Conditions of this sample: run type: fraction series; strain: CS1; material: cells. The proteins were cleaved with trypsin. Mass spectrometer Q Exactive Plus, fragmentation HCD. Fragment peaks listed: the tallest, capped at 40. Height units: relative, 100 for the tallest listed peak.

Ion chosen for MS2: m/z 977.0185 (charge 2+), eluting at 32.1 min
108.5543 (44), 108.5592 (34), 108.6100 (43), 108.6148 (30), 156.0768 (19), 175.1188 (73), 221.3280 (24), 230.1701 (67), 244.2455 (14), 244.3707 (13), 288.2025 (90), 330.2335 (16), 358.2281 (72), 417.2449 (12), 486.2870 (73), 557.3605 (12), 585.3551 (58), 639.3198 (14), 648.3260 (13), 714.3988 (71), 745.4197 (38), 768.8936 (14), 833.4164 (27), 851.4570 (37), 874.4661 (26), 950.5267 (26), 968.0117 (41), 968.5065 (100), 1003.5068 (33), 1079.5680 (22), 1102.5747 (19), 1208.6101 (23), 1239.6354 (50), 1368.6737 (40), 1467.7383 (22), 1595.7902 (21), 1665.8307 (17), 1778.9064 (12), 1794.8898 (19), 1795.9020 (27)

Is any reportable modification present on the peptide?
Yes. Modification entry: a TMT 6/10/11-plex tag on the N-terminus.

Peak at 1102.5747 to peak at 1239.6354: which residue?
gap=137.0607; residue=histidine (H); residue mass=137.0589

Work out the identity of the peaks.
y1+ (175.1188), y2+ (288.2025), y3+ (417.2449), y6+ (745.4197), y7+ (874.4661), y8+ (1003.5068), y9+ (1102.5747), y10+ (1239.6354), y11+ (1368.6737), y12+ (1467.7383), y13+ (1595.7902), b1+ (358.2281), b2+ (486.2870), b3+ (585.3551), b4+ (714.3988), b5+ (851.4570), b6+ (950.5267), b7+ (1079.5680), b8+ (1208.6101), b9++ (648.3260), b11++ (768.8936), b12+ (1665.8307), b12++ (833.4164), b13+ (1778.9064), b9-H2O++ (639.3198), a1+ (330.2335), a3+ (557.3605), p-H2O++ (968.0117), p-NH3++ (968.5065), cleaved tag (230.1701)

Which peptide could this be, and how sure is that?
(tmt)-QQVEHVEESLQELR
Chance of being right: 99%
Also possible: -

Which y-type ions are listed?
y1, y2, y3, y6, y7, y8, y9, y10, y11, y12 and y13.

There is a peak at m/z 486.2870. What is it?
m/z 486.2870 corresponds to b2+, i.e. the first 2 residues (QQ), charge 1+.